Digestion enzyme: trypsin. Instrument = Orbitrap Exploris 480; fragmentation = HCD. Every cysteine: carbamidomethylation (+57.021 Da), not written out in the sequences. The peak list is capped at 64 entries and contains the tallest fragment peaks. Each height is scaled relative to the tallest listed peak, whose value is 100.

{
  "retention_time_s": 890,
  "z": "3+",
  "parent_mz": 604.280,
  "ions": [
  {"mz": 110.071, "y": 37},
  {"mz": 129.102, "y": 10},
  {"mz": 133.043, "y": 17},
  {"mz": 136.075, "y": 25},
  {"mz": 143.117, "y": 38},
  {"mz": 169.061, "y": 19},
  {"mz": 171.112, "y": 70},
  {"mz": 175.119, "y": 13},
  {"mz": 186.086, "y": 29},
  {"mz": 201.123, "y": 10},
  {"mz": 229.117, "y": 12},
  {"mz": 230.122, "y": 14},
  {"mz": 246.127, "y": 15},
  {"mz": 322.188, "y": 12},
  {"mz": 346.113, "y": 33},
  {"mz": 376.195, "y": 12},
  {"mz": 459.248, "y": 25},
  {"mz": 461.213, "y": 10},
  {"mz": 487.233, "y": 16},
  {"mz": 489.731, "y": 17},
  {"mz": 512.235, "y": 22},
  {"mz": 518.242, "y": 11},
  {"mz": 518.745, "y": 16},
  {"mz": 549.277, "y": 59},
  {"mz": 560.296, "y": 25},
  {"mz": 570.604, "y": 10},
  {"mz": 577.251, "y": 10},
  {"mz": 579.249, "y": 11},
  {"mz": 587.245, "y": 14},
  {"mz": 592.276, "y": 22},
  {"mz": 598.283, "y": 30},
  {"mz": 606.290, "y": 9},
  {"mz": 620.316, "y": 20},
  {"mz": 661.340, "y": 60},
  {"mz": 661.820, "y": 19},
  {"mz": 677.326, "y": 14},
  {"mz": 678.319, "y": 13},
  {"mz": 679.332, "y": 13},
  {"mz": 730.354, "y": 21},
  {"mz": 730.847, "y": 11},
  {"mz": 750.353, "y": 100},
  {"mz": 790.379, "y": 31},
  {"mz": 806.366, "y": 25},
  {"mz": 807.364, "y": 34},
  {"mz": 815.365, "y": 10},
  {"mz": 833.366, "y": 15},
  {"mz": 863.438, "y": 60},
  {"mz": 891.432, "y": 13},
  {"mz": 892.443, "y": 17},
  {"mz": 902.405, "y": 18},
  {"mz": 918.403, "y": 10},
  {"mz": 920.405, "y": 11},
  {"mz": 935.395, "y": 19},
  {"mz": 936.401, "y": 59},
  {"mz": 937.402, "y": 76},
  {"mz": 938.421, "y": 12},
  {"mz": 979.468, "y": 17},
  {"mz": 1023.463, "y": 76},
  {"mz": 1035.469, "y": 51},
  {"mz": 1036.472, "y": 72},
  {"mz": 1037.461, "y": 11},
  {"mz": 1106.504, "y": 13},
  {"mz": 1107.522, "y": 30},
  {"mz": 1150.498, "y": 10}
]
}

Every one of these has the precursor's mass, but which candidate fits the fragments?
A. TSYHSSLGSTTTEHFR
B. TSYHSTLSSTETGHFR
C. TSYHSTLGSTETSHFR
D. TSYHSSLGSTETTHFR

D; TSYHSSLGSTETTHFR. Ion types: b and y; matched: 12 for A, 6 for B, 8 for C and 15 for D.

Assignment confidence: very high, 99%
Fragment annotation: 175.119 [y1] | 322.188 [y2] | 459.248 [y3] | 560.296 [y4] | 661.340 [y5] | 790.379 [y6] | 891.432 [y7] | 489.731 [y8²⁺] | 1035.469 [y9] | 518.242 [y9²⁺] | 661.820 [y12²⁺] | 730.354 [y13²⁺] | 487.233 [y13³⁺] | 833.366 [b8] | 920.405 [b9] | 1150.498 [b11] | 815.365 [b8-H2O] | 902.405 [b9-H2O] | 598.283 [prec-H2O³⁺] | 110.071 [imm(H)] | 136.075 [imm(Y)]